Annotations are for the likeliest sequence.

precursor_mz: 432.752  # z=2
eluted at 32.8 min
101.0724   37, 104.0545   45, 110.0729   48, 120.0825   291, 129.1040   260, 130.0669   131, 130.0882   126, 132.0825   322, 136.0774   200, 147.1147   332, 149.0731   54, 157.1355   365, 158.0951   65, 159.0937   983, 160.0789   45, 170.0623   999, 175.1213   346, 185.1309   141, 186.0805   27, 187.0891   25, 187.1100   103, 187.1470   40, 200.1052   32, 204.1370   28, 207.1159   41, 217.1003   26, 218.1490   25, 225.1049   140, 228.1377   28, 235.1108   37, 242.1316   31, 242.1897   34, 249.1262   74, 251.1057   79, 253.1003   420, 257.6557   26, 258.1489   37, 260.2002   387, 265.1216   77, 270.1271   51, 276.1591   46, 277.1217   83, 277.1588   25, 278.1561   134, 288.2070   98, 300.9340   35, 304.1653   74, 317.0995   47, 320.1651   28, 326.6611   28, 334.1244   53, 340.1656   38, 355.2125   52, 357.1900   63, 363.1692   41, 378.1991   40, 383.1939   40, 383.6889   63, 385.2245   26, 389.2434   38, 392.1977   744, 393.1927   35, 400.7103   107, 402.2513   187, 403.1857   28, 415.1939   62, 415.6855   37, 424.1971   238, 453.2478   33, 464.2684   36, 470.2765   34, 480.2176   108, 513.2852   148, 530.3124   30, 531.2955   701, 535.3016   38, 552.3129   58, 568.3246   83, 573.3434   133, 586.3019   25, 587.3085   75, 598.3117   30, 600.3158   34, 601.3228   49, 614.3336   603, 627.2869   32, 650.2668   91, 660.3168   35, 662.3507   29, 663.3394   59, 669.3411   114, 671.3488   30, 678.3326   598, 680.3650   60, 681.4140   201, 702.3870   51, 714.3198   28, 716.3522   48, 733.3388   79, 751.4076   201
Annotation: y1 +K = 147.11, y2 +E = 276.16, y3 +L = 389.24, y4 +Y = 552.31, y5 +Q = 680.37, y6 +A = 751.41, b2 +IA = 185.13, y1-H2O = 129.10, y1-NH3 = 130.09, y2-H2O = 258.15, y5-NH3 = 663.34, a2 = 157.14, imm Q = 101.07, imm Y = 136.08
Sequence: IAQYLEK (0.90)
PTMs: none
Chemical formula: C40H65N9O12
Monoisotopic mass: 863.4753 Da
Share of listed intensity explained: 15%
Cleavages seen: 6 of 6
Species: Leuconostoc gelidum
Neutral mass: 863.489 Da

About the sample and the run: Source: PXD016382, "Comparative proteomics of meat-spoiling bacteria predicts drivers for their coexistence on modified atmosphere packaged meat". The digesting enzyme was trypsin. Instrument: Q Exactive HF-X (fragmentation by HCD).